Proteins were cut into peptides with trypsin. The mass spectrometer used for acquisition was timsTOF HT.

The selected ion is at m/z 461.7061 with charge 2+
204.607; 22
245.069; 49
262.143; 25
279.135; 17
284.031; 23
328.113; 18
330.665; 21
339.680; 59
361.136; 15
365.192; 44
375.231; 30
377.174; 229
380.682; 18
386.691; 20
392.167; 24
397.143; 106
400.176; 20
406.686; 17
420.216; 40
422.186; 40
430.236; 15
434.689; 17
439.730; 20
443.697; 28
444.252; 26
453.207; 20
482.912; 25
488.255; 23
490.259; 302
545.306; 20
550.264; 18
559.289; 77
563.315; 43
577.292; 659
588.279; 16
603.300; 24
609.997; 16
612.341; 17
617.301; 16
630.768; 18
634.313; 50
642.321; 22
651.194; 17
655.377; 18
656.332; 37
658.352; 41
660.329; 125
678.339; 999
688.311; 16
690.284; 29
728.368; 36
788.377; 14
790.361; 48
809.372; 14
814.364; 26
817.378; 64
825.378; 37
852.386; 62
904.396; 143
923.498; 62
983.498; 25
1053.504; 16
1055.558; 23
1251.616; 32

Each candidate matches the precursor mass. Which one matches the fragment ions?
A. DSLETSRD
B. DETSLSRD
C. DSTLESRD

DETSLSRD, labeled B.

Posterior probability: 99%
What each peak is:
* 328.113 = b3-H2O
* 330.665 = y6-H2O^2+
* 377.174 = y3
* 444.252 = SLSR internal
* 490.259 = y4
* 559.289 = y5-H2O
* 577.292 = y5
* 660.329 = y6-H2O
* 678.339 = y6
* 790.361 = y7-NH3